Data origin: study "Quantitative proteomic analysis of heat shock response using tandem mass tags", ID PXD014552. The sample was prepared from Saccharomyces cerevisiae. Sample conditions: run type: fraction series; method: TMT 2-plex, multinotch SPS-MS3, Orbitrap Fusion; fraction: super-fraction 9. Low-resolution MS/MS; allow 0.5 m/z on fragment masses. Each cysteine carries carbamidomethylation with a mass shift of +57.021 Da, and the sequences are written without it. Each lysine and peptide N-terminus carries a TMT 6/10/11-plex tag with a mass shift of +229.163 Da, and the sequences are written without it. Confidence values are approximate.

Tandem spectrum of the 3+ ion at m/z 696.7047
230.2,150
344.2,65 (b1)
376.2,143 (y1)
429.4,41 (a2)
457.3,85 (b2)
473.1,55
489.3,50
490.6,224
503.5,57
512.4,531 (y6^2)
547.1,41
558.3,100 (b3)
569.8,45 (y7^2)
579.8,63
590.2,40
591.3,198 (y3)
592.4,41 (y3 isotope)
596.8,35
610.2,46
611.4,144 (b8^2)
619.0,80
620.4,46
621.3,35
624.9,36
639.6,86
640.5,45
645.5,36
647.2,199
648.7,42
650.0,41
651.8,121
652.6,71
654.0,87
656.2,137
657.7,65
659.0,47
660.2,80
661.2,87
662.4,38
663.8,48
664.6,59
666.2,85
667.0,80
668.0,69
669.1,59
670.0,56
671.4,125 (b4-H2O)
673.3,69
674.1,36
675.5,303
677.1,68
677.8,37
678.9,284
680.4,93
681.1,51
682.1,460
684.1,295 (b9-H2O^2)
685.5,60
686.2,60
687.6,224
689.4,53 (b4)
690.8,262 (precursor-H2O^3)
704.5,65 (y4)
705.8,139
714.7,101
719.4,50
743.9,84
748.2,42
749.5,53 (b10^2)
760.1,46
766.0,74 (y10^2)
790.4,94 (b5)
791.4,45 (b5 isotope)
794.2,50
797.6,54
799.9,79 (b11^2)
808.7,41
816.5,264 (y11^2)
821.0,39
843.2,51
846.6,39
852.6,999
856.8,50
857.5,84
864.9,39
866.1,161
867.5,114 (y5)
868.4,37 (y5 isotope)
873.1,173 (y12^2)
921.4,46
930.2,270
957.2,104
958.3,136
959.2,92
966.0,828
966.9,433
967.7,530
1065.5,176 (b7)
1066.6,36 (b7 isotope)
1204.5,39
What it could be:
- NLTMTCDRYLTNK	99%
Formula: C83[13C]8H152N22[15N]2O27S2; Calculated mass: 2087.0909 Da; Precursor error: +0.6 ppm; Cleavages seen: 12 of 12; Protein: Minichromosome maintenance protein 5 (MCM5, P29496); Residues: 273-285; Measured neutral mass: 2087.092 Da; Residues the ladder does not order: none